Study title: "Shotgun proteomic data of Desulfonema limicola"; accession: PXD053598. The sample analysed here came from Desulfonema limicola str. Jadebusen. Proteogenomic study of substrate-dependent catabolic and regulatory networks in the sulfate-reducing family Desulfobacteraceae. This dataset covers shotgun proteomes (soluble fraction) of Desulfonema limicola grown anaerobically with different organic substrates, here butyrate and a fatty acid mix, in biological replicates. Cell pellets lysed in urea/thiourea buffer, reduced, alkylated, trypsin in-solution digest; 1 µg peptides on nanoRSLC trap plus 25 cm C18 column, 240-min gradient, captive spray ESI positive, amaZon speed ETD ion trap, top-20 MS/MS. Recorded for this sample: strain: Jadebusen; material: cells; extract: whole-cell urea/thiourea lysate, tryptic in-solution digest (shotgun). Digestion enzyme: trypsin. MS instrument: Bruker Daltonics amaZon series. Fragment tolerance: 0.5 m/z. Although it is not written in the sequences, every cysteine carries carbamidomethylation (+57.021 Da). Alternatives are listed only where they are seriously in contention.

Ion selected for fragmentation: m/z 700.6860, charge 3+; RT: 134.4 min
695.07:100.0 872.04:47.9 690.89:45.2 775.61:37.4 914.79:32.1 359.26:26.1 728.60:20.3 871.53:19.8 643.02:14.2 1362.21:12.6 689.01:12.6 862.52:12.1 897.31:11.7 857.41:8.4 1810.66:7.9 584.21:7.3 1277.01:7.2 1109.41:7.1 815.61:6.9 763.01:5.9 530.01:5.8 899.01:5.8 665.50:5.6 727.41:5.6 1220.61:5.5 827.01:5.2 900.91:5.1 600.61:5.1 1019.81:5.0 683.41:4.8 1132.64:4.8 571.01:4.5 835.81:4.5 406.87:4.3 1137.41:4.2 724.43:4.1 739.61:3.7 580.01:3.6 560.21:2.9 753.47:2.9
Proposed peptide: YHGMAPTVSQIVSEGLASPR
Probability: 0.90
Modified residues: none
Share of listed intensity explained: 56%
Bonds covered: 8 of 19
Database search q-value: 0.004
Explained peaks: y3+ (359.26) | b5+ (560.21) | b11-H2O++ (584.21) | b12++ (643.02) | parent-H2O+++ (695.07) | b16-H2O++ (827.01) | b16++ (835.81) | b8+ (857.41) | b17-H2O++ (862.52) | b17++ (871.53) | y17++ (872.04) | y9-H2O+ (897.31) | y18++ (900.91) | b18++ (914.79)